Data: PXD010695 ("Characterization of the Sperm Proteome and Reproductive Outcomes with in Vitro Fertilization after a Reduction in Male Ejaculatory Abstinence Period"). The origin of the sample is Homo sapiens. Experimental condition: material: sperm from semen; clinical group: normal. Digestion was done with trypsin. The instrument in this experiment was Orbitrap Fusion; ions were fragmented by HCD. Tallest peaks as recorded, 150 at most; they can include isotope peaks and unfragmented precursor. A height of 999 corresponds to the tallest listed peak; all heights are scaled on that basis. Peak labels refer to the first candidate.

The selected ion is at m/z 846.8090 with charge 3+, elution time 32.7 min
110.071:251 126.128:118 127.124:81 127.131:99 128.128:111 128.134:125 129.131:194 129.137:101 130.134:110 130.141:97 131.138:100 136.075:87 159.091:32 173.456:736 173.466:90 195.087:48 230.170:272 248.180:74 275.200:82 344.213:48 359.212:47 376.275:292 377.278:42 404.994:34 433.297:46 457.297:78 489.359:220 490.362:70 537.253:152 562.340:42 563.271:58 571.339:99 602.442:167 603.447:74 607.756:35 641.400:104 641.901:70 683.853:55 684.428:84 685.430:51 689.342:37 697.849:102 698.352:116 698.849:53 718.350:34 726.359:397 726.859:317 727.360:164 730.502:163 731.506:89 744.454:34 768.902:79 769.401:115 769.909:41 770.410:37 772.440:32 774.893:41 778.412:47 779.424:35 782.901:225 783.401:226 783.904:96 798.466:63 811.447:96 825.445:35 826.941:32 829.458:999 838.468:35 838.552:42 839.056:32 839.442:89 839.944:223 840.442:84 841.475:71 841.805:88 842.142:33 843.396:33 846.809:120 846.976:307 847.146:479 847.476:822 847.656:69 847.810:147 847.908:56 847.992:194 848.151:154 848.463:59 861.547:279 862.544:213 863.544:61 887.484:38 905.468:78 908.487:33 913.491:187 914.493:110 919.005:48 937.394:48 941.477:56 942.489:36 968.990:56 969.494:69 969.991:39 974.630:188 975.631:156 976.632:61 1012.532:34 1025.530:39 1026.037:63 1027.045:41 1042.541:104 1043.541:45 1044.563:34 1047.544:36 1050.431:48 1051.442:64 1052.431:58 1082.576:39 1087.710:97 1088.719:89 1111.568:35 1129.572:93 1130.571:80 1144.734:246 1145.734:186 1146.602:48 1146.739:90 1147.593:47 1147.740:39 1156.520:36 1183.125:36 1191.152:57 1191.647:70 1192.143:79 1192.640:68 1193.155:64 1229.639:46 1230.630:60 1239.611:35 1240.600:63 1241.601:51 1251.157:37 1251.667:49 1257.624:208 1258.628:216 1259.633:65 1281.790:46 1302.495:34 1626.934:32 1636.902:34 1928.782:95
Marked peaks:
y_1	376.275
y_2	489.359
y_3	602.442
y_4	730.502
y_5	861.547
y_6	974.630
y_7	1087.710
y_8	1144.734
y_9	1281.790
y_9++	641.400
b_1	344.213
b_2	457.297
b_3	571.339
b_4	684.428
b_5	798.466
b_6	913.491
b_7	1042.541
b_8	1129.572
b_9	1257.624
b_10++	697.849
b_11++	726.359
b_12++	782.901
b_13++	839.442
b_15++	968.990
b_16++	1025.530
y_14-H2O++	919.005
b_8-H2O	1111.568
b_9-H2O	1239.611
b_9-NH3	1240.600
a_9	1229.639
p+++	846.809
int(HG)	195.087
imm(H)	110.071
intact tag	230.170
reporter ion	126.128
reporter ion	127.124
reporter ion	127.131
reporter ion	128.128
reporter ion	128.134
reporter ion	129.131
reporter ion	129.137
reporter ion	130.134
reporter ion	130.141
reporter ion	131.138
y_1 iso1	377.278
y_2 iso1	490.362
y_3 iso1	603.447
y_9++ iso1	641.901
b_4 iso1	685.430
b_10++ iso1	698.352
b_10++ iso2	698.849
b_11++ iso1	726.859
b_11++ iso2	727.360
y_4 iso1	731.506
b_12++ iso1	783.401
b_12++ iso2	783.904
y_5 iso1	862.544
y_5 iso2	863.544
b_6 iso1	914.493
b_15++ iso1	969.494
b_15++ iso2	969.991
y_6 iso1	975.631
y_6 iso2	976.632
b_16++ iso1	1026.037
b_7 iso1	1043.541
y_7 iso1	1088.719
b_8 iso1	1130.571
y_8 iso1	1145.734
y_8 iso2	1146.739
y_8 iso3	1147.740
b_9-NH3 iso1	1241.601
b_9 iso1	1258.628
b_9 iso2	1259.633
What it could be:
1. (+229.16)-NLNLNDESQHGLLMQLLK(+229.16) (confident)
Modifications: a TMT 6/10/11-plex tag on the N-terminus and a TMT 6/10/11-plex tag on K18 | Elemental formula: C105[13C]8H190N28[15N]2O33S | Calculated mass: 2537.4041 Da | Precursor mass error: +0.4 ppm | Share of listed intensity explained: 53% | Bond coverage: 17 of 17 | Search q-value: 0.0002 | Protein match: Exportin-7 (XPO7, Q9UIA9) | Location: 204-221 | Protein's organism: Homo sapiens | Precursor neutral mass: 2537.405 Da | Order taken from the database: none